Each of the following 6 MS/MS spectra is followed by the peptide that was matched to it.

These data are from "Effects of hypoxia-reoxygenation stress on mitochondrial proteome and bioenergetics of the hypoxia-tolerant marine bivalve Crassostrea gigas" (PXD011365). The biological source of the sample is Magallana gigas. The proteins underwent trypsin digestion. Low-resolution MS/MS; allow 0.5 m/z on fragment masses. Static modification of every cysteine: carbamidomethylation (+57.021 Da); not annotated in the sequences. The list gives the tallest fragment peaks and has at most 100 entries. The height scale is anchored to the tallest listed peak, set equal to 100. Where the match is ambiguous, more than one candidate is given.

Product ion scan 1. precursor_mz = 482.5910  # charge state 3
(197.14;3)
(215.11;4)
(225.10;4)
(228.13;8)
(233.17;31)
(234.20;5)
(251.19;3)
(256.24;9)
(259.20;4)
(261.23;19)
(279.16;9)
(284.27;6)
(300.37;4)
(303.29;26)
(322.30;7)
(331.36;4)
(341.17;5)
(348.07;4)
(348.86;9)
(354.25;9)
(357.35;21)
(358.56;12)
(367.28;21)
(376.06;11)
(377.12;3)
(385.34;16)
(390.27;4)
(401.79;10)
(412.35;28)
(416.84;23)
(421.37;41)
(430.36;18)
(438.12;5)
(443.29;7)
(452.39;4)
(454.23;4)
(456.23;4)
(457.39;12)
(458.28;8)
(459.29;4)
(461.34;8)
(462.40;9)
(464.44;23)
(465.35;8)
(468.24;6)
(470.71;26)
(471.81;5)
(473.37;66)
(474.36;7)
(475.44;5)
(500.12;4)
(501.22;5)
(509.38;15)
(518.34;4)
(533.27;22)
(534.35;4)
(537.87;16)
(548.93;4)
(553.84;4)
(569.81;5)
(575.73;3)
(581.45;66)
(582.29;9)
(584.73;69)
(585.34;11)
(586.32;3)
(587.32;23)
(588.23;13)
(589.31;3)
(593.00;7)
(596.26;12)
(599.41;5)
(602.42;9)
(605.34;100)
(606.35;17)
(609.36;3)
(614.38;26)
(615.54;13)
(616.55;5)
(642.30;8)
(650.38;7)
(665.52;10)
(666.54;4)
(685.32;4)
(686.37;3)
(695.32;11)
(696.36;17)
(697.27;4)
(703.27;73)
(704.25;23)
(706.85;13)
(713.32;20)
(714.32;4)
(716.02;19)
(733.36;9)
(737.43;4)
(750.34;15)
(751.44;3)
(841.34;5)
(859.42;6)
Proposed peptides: {"ELEEIVQPIM(ox)TK": 0.99}
Modified residues: oxidation on M10
Explained intensity: 35%
Cleavages seen: 6 of 11
Measured neutral mass: 1444.751 Da
Fragment matches:
m/z 605.34: y5
m/z 303.29: y5²⁺
m/z 733.36: y6
m/z 367.28: y6²⁺
m/z 416.84: y7²⁺
m/z 473.37: y8²⁺
m/z 537.87: y9²⁺
m/z 602.42: y10²⁺
m/z 501.22: b4
m/z 614.38: b5
m/z 713.32: b6
m/z 357.35: b6²⁺
m/z 841.34: b7
m/z 421.37: b7²⁺
m/z 587.32: y5-H2O
m/z 354.25: b3-H2O
m/z 596.26: b5-H2O
m/z 215.11: a2
m/z 606.35: y5 M+1
m/z 615.54: b5 M+1
m/z 714.32: b6 M+1

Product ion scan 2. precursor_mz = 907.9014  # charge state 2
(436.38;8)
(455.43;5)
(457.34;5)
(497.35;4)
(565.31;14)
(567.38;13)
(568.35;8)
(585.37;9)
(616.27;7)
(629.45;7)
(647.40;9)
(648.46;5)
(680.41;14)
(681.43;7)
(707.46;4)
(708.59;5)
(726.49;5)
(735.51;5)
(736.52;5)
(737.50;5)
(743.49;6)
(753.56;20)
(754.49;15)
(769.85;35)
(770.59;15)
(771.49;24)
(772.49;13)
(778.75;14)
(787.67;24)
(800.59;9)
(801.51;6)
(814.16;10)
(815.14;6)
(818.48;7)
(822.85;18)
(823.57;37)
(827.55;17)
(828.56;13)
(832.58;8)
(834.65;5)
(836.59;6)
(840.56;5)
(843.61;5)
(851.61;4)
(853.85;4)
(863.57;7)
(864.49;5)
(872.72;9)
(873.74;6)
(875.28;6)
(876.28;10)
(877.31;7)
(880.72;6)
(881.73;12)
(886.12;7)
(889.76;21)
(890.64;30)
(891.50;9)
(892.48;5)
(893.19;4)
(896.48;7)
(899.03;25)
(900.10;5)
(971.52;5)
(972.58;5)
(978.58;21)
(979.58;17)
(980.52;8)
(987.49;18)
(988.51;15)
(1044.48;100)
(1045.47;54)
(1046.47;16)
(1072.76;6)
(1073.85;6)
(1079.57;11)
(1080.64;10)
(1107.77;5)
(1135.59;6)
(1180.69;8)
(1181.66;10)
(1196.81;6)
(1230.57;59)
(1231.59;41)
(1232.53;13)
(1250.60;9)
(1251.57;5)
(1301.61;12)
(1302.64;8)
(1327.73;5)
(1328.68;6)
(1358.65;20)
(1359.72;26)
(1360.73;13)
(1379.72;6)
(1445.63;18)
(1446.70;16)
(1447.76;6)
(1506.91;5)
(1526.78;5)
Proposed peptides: {"GLAQSGAWGCFDEFNR": 0.99}
Modified residues: only the fixed ones
Explained intensity: 47%
Cleavages seen: 13 of 15
Measured neutral mass: 1813.788 Da
Fragment matches:
m/z 436.38: y3
m/z 565.31: y4
m/z 680.41: y5
m/z 827.55: y6
m/z 987.49: y7
m/z 1044.48: y8
m/z 1230.57: y9
m/z 1301.61: y10
m/z 1358.65: y11
m/z 1445.63: y12
m/z 787.67: y13²⁺
m/z 822.85: y14²⁺
m/z 457.34: b5
m/z 585.37: b7
m/z 771.49: b8
m/z 1135.59: b11
m/z 1250.60: b12
m/z 1379.72: b13
m/z 1526.78: b14
m/z 497.35: b6-NH3
m/z 567.38: b7-H2O
m/z 971.52: b10-NH3
m/z 743.49: a8
m/z 899.03: precursor-H2O²⁺
m/z 681.43: y5 M+1
m/z 772.49: b8 M+1
m/z 1045.47: y8 M+1
m/z 1231.59: y9 M+1
m/z 1251.57: b12 M+1
m/z 1302.64: y10 M+1
m/z 1446.70: y12 M+1

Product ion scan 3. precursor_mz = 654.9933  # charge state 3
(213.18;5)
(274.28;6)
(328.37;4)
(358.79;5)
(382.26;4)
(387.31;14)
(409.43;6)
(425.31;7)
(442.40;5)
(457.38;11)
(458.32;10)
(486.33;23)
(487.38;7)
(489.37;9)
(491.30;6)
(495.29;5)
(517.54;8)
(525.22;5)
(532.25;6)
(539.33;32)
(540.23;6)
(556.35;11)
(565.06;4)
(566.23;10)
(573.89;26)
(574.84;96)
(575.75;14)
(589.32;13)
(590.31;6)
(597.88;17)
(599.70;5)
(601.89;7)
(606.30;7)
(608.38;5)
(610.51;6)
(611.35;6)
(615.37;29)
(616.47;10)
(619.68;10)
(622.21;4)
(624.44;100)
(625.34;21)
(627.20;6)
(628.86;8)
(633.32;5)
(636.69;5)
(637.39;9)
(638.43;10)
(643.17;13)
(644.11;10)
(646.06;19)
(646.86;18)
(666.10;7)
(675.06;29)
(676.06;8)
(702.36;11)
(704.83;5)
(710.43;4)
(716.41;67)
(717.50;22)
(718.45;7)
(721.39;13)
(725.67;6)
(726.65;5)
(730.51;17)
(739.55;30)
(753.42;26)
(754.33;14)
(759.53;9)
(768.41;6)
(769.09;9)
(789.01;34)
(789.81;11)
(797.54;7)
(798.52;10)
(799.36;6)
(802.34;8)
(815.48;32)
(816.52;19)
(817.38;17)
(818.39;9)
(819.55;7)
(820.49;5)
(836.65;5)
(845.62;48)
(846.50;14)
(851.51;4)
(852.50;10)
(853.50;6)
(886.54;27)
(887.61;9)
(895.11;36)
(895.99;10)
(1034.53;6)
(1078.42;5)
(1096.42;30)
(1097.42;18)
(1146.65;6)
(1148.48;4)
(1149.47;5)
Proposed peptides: {"RPSSNCDPYAVTEVIVR": 0.99}
Modified residues: only the fixed ones
Explained intensity: 54%
Cleavages seen: 10 of 16
Measured neutral mass: 1961.958 Da
Fragment matches:
m/z 274.28: y2
m/z 387.31: y3
m/z 486.33: y4
m/z 615.37: y5
m/z 716.41: y6
m/z 815.48: y7
m/z 886.54: y8
m/z 1146.65: y10
m/z 573.89: y10²⁺
m/z 768.41: y13²⁺
m/z 539.33: b9²⁺
m/z 1148.48: b10
m/z 574.84: b10²⁺
m/z 624.44: b11²⁺
m/z 675.06: b12²⁺
m/z 739.55: b13²⁺
m/z 789.01: b14²⁺
m/z 845.62: b15²⁺
m/z 895.11: b16²⁺
m/z 797.54: y7-H2O
m/z 759.53: y13-H2O²⁺
m/z 730.51: b13-H2O²⁺
m/z 702.36: b6 or y12-H2O²⁺
m/z 487.38: y4 M+1
m/z 616.47: y5 M+1
m/z 717.50: y6 M+1
m/z 816.52: y7 M+1
m/z 887.61: y8 M+1

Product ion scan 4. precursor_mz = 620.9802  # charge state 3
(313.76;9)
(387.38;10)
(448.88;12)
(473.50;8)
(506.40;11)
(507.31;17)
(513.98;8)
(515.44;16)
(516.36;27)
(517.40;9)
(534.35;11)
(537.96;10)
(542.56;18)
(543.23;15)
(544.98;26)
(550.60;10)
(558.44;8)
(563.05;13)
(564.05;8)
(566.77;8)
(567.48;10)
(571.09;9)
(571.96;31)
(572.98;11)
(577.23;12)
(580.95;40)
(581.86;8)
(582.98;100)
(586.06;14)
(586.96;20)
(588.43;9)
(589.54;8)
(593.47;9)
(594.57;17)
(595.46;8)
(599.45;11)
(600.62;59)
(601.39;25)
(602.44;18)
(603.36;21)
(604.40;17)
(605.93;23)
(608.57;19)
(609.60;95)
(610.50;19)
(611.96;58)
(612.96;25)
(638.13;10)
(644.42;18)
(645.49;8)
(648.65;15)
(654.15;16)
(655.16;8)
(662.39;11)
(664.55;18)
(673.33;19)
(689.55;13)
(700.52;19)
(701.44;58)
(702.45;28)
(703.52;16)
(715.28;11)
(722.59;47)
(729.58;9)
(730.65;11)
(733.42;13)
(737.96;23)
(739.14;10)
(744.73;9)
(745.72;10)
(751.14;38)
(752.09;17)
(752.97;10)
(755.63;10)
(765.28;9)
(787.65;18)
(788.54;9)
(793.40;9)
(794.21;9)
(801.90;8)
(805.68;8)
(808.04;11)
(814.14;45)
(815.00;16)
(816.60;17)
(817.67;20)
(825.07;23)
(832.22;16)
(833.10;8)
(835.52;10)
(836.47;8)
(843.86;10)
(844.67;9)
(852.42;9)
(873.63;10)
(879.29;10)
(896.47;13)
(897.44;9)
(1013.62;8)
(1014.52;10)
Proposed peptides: {"SFTIHITDNMGQEVIR": 0.99}
Modified residues: none
Explained intensity: 26%
Cleavages seen: 8 of 15
Measured neutral mass: 1859.919 Da
Fragment matches:
m/z 387.38: y3
m/z 516.36: y4
m/z 644.42: y5
m/z 701.44: y6
m/z 473.50: y8²⁺
m/z 814.14: y14²⁺
m/z 515.44: b9²⁺
m/z 580.95: b10²⁺
m/z 609.60: b11²⁺
m/z 673.33: b12²⁺
m/z 737.96: b13²⁺
m/z 787.65: b14²⁺
m/z 571.96: b10-H2O²⁺
m/z 558.44: a5
m/z 517.40: y4 M+1
m/z 645.49: y5 M+1
m/z 702.45: y6 M+1

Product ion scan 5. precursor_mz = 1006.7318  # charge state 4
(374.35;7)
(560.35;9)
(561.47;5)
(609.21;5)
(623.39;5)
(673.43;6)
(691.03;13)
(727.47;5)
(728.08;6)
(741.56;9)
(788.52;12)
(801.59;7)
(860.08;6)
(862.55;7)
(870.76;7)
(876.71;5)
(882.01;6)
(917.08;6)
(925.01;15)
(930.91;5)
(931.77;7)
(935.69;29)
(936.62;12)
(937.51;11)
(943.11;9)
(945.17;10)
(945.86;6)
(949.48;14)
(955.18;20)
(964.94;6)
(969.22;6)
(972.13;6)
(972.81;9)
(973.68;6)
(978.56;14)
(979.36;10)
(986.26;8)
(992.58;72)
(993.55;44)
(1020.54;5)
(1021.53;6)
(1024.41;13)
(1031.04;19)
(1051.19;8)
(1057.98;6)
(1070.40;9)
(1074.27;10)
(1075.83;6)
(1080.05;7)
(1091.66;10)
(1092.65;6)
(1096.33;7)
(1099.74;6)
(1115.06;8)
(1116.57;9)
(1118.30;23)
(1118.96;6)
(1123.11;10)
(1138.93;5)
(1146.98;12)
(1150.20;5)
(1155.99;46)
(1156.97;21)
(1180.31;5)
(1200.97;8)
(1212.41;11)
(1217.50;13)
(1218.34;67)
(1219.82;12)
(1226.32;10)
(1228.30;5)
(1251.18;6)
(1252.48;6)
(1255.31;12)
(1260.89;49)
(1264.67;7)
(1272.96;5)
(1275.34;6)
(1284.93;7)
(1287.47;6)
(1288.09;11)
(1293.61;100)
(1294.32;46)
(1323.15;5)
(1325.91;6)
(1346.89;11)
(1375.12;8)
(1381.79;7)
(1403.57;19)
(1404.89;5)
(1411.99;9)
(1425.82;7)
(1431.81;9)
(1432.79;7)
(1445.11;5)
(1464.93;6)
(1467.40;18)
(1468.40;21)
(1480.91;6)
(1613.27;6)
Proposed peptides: {"WVHPEIDNPEYTPDSNLYKYDDIGAVGFDLWQVK": 0.99}
Modified residues: none
Explained intensity: 39%
Cleavages seen: 14 of 33
Measured neutral mass: 4022.898 Da
Fragment matches:
m/z 374.35: y3
m/z 560.35: y4
m/z 788.52: y6
m/z 935.69: y7
m/z 992.58: y8
m/z 1091.66: y9
m/z 1219.82: y11
m/z 1217.50: b10
m/z 691.03: b11²⁺
m/z 741.56: b12²⁺
m/z 1346.89: b22²⁺
m/z 1403.57: b23²⁺
m/z 1431.81: b24²⁺
m/z 955.18: b24³⁺
m/z 1467.40: b25²⁺
m/z 1118.30: b29³⁺
m/z 1155.99: b30³⁺
m/z 1293.61: b33³⁺
m/z 936.62: y7 M+1
m/z 993.55: y8 M+1
m/z 1092.65: y9 M+1

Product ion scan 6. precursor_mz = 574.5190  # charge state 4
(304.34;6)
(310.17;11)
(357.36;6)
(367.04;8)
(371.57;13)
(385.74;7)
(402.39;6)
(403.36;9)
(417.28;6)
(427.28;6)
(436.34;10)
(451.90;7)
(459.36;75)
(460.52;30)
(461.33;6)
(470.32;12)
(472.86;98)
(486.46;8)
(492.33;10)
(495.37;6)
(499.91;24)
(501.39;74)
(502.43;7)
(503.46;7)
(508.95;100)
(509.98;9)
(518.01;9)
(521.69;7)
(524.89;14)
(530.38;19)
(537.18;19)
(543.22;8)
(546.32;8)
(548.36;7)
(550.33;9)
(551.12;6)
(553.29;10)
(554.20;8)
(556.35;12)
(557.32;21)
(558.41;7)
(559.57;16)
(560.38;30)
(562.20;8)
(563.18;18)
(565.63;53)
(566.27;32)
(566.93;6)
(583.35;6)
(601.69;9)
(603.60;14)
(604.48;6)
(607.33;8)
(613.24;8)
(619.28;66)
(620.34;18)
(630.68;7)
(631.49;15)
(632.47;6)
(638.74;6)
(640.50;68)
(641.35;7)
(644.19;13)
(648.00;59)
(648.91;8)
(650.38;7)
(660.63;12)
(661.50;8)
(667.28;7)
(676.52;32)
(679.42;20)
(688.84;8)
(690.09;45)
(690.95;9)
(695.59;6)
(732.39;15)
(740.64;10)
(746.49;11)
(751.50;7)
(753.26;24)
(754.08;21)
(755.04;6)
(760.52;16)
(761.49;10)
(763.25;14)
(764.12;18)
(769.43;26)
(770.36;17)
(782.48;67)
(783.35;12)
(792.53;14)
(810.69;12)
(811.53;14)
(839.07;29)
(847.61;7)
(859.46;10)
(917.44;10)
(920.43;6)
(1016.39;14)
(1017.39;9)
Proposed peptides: {"LHGDSPYFVMFGPDICGPGTK": 0.99}
Modified residues: only the fixed ones
Explained intensity: 47%
Cleavages seen: 9 of 20
Measured neutral mass: 2294.047 Da
Fragment matches:
m/z 402.39: y4
m/z 459.36: y5
m/z 619.28: y6
m/z 732.39: y7
m/z 472.86: y9²⁺
m/z 501.39: y10²⁺
m/z 640.50: y12²⁺
m/z 690.09: y13²⁺
m/z 607.33: b6
m/z 917.44: b8
m/z 1016.39: b9
m/z 508.95: b9²⁺
m/z 648.00: b11²⁺
m/z 676.52: b12²⁺
m/z 782.48: b14²⁺
m/z 839.07: b15²⁺
m/z 460.52: y5 M+1
m/z 620.34: y6 M+1
m/z 1017.39: b9 M+1